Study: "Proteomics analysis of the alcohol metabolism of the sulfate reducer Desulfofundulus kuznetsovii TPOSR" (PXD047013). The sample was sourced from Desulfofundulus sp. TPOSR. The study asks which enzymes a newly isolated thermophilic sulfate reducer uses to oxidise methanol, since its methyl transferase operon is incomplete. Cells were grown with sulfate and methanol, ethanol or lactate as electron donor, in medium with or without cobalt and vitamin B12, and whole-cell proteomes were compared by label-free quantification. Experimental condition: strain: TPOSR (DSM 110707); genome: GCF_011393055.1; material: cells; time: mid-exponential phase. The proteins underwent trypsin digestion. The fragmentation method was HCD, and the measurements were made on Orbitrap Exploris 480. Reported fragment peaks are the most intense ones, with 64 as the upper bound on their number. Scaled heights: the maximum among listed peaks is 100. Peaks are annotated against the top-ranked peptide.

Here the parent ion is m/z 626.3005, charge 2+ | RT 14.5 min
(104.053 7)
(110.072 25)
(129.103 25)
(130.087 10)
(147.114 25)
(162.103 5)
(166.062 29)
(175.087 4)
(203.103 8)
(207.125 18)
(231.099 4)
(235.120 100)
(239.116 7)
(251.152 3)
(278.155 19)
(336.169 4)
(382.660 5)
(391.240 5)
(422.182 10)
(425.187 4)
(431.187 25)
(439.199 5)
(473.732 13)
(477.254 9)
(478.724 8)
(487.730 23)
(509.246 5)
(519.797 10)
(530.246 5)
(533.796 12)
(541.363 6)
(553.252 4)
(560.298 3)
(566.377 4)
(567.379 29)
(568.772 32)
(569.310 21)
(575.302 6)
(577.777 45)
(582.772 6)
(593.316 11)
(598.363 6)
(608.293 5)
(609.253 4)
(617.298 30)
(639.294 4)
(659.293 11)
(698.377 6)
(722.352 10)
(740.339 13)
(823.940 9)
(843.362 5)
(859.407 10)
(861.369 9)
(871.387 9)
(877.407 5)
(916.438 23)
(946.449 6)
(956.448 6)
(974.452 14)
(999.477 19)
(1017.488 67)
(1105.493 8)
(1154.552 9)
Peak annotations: 147.114 y1+ +K; 278.155 y2+ +M; 391.240 y3+ +L; 593.316 y4+ +W(ox); 722.352 y5+ +E; 916.438 y7+ +GH; 1017.488 y8+ +T; 509.246 y8++; 1154.552 y9+ +H; 577.777 y9++; 235.120 b2+ +PH; 336.169 b3+ +T; 530.246 b5+ +GH; 659.293 b6+ +E; 861.369 b7+ +W(ox); 431.187 b7++; 974.452 b8+ +L; 487.730 b8++; 1105.493 b9+ +M; 553.252 b9++; 129.103 y1-H2O+; 130.087 y1-NH3+; 575.302 y4-H2O+; 999.477 y8-H2O+; 568.772 y9-H2O++; 843.362 b7-H2O+; 422.182 b7-H2O++; 956.448 b8-H2O+; 478.724 b8-H2O++; 207.125 a2+; 617.298 precursor-H2O++; 239.116 internal HT; 104.053 Imm-M; 110.072 Imm-H
Assignment: PHTGHEW(ox)LMK, 90%
Modifications: oxidation on W7
Mass error: -0.1 ppm
Share of listed intensity explained: 71%
Cleavages seen: 8 of 9
Termini: one end was not made by the enzyme
Order not shown by the fragments: G4-H5